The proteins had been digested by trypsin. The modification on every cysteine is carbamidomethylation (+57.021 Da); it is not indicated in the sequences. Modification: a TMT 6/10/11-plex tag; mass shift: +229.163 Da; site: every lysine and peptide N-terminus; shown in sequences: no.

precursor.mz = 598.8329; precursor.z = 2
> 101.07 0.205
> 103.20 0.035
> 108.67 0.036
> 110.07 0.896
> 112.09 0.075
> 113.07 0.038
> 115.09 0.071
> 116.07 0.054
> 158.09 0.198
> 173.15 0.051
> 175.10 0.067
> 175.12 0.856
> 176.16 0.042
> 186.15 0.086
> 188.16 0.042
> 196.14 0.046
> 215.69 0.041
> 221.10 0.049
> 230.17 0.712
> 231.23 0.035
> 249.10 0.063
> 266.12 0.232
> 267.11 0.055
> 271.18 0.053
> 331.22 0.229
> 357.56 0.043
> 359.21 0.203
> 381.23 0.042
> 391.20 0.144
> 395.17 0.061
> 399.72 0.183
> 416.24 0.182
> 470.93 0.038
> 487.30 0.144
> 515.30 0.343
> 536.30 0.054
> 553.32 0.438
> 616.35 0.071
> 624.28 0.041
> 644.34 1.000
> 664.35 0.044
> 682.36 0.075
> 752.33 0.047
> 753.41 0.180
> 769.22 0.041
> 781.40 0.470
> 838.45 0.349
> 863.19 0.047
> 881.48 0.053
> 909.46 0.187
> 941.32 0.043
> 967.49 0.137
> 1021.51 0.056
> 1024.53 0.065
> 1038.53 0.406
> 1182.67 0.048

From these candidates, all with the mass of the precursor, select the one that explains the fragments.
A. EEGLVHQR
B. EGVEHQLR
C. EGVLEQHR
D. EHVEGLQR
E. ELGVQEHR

Answer: B
Counting the matched b and y ions gives 3 for A, 11 for B, 6 for C, 5 for D and 3 for E.

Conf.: 99%
Assigned peaks: 101.07 -> Imm-Q; 110.07 -> Imm-H; 112.09 -> Imm-R-17; 158.09 -> y1-17; 175.12 -> y1; 230.17 -> whole tag; 249.10 -> internal EH-18; 266.12 -> internal HQ; 267.11 -> internal EH; 271.18 -> y2-17; 331.22 -> a1; 359.21 -> b1; 391.20 -> b5(2+); 395.17 -> internal EHQ; 416.24 -> b2; 487.30 -> a3; 515.30 -> b3; 536.30 -> y4-17; 553.32 -> y4; 616.35 -> a4; 644.34 -> b4; 664.35 -> y5-18; 682.36 -> y5; 753.41 -> a5; 781.40 -> b5; 838.45 -> y7; 909.46 -> b6